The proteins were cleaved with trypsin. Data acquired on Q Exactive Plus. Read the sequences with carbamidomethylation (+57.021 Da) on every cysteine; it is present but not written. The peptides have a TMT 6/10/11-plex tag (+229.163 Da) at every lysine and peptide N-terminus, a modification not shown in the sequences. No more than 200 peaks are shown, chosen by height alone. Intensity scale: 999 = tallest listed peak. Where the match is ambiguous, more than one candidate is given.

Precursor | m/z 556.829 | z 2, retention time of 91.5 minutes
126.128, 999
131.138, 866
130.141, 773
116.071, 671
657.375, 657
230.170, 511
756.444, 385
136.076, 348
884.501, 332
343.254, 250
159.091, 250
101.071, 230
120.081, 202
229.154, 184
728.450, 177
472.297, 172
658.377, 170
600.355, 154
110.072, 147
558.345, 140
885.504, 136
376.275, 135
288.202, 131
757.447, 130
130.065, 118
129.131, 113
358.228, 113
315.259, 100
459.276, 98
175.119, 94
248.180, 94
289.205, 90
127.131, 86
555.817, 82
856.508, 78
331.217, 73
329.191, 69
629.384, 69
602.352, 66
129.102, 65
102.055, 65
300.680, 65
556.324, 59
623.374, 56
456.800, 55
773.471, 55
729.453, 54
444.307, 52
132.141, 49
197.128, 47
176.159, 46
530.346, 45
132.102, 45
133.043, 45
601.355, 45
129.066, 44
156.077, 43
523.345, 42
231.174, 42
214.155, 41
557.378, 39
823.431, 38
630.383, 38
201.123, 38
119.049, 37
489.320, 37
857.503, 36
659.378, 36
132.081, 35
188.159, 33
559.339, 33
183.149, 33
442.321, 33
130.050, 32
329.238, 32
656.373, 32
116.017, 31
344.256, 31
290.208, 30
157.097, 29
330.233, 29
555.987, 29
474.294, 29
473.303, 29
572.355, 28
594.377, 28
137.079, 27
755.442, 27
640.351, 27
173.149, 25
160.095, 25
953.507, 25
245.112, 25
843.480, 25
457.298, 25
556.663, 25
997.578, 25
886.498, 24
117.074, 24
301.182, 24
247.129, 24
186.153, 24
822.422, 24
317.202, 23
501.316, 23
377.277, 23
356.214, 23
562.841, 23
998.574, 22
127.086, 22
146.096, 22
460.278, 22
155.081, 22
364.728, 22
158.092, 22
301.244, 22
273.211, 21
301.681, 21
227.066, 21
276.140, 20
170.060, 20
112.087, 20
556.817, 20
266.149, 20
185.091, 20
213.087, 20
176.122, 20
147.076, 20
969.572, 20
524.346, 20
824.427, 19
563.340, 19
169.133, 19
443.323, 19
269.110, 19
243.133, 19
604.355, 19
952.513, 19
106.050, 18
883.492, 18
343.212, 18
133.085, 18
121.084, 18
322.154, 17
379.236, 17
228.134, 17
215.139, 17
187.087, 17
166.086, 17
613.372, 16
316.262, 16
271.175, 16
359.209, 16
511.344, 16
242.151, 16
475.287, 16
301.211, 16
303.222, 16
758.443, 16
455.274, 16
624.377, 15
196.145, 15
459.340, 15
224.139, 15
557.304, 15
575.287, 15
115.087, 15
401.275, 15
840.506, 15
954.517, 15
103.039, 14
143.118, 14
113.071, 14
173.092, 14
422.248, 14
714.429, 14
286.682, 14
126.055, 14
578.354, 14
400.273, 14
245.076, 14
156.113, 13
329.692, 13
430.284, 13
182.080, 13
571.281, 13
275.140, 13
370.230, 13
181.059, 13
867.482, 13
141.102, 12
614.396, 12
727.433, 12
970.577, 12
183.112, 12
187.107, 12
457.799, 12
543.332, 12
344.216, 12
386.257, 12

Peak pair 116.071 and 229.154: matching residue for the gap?
Delta = 113.083; match: leucine or isoleucine (L/I) (residue mass 113.084).

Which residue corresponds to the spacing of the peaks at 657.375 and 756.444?
That is a gap of 99.069, so it matches valine (V) (residue mass 99.068).

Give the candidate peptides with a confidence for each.
LEQGVQLP [0.99]

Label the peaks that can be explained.
* 101.071 = Imm-Q
* 102.055 = Imm-E
* 116.071 = y1
* 117.074 = y1 isotope
* 126.128 = reporter
* 127.131 = reporter
* 129.131 = reporter
* 130.141 = reporter
* 131.138 = reporter
* 132.141 = reporter isotope
* 229.154 = y2
* 230.170 = tag ion
* 231.174 = tag ion isotope
* 315.259 = a1
* 316.262 = a1 isotope
* 343.254 = b1
* 344.256 = b1 isotope
* 472.297 = b2
* 473.303 = b2 isotope
* 572.355 = a3
* 600.355 = b3
* 601.355 = b3 isotope
* 629.384 = a4
* 630.383 = a4 isotope
* 640.351 = b4-NH3
* 657.375 = b4
* 658.377 = b4 isotope
* 659.378 = b4 2nd isotope
* 728.450 = a5
* 729.453 = a5 isotope
* 756.444 = b5
* 757.447 = b5 isotope
* 856.508 = a6
* 867.482 = b6-NH3
* 884.501 = b6
* 885.504 = b6 isotope
* 997.578 = b7
* 998.574 = b7 isotope